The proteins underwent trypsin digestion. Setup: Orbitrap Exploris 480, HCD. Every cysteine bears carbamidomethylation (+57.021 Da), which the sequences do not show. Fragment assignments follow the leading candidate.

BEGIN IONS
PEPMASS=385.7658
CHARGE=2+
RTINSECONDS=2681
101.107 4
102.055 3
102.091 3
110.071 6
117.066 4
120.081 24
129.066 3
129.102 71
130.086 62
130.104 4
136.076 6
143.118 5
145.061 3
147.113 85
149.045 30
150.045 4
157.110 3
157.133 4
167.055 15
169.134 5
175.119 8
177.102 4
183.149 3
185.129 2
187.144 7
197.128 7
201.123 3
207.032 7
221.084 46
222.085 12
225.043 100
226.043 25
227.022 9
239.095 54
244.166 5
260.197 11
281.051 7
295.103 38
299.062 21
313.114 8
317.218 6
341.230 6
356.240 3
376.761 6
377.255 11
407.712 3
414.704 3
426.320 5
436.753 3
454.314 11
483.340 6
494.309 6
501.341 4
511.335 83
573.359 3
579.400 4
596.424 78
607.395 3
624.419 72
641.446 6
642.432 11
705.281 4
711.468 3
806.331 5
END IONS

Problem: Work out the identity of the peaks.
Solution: 147.113 y1 +K | 260.197 y2 +L | 317.218 y3 +G | 501.341 y5 +AL | 341.230 b3 +RIA | 454.314 b4 +L | 511.335 b5 +G | 624.419 b6 +L | 129.102 y1-H2O | 130.086 y1-NH3 | 494.309 b5-NH3 | 607.395 b6-NH3 | 426.320 a4 | 483.340 a5 | 596.424 a6 | 376.761 prec-H2O^2+ | 377.255 prec-NH3^2+ | 101.107 immonium K | 130.104 y1-H2O isotope

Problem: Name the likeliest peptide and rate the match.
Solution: {"RIALGLK": 0.98}

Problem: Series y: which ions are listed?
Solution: y1, y2, y3 and y5.

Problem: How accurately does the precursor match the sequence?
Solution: Error in ppm: -0.5 (calculated m/z 385.7660).

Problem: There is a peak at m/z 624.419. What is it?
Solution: At m/z 624.419 the ion is b6, which denotes the first 6 residues (RIALGL), charge 1+.

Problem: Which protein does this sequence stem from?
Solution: Small ribosomal subunit protein bS1 (BT_4345, Q89ZN2, Bacteroides thetaiotaomicron), residues 276 to 282; the same sequence is also encoded elsewhere (other genes: 9).